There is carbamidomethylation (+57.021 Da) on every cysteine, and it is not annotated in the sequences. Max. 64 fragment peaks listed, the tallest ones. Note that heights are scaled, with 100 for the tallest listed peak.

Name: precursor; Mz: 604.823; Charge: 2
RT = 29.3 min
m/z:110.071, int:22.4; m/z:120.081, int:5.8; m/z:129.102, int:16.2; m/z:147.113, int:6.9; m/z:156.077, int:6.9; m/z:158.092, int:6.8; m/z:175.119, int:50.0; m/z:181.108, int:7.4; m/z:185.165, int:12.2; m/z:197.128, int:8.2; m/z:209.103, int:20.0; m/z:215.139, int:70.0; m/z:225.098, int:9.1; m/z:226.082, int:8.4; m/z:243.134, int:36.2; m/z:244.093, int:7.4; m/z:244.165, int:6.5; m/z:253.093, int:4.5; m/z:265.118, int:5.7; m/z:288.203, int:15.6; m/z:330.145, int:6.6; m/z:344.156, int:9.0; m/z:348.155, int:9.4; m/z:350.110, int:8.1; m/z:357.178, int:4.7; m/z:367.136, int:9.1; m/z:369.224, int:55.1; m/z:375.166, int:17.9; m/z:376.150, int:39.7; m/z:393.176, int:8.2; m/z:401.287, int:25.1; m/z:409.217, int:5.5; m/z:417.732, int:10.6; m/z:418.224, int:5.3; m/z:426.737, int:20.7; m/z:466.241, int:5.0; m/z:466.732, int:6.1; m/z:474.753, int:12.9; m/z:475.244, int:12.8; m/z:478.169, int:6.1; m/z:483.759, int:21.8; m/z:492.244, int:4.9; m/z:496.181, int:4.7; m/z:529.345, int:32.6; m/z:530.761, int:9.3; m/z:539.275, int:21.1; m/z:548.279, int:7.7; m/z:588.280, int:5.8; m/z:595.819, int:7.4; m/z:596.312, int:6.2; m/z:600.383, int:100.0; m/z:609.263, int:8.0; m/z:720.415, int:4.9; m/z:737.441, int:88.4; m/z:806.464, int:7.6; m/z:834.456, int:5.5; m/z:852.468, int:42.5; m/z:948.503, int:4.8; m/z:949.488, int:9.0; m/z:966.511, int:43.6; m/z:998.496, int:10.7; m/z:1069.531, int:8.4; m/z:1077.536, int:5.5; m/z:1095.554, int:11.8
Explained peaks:
- immonium H, 110.071
- y1-NH3, 158.092
- y1, 175.119
- internal HA-CO, 181.108
- internal HA, 209.103
- a2, 215.139
- internal N[Deamidated]H-CO, 225.098
- internal EN-H2O, 226.082
- b2, 243.134
- internal EN, 244.093
- internal N[Deamidated]H, 253.093
- y2, 288.203
- b3, 357.178
- internal NN[Deamidated]H, 367.136
- y6^2+, 369.224
- y3, 401.287
- y7-NH3^2+, 418.224
- y7^2+, 426.737
- y8-NH3^2+, 475.244
- y8^2+, 483.759
- internal ENN[Deamidated]H, 496.181
- y4, 529.345
- y9-H2O^2+, 539.275
- y9^2+, 548.279
- prec-H2O^2+, 595.819
- prec-NH3^2+, 596.312
- y5, 600.383
- b5, 609.263
- y6-NH3, 720.415
- y6, 737.441
- y7, 852.468
- y8-NH3, 949.488
- y8, 966.511
- y9-H2O, 1077.536
- y9, 1095.554
Match: LENN[Deamidated]HAQLLR (99%)
Elemental formula: C51H85N17O17
Calculated monoisotopic mass: 1207.6309 Da
Intensity explained: 75%
Cleavages seen: 9 of 9
Protein's organism: Homo sapiens
Observed mass: 1207.631 Da
Order taken from the database: none

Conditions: The sample was taken from Homo sapiens. Sample conditions: clinical group: histologically normal; time: adult; material: urinary bladder; extract: basic reversed-phase peptide fractionation; method: basic reversed-phase fractionation, LTQ Orbitrap Elite; fraction: 03. Protease: trypsin. The method of fragmentation was HCD.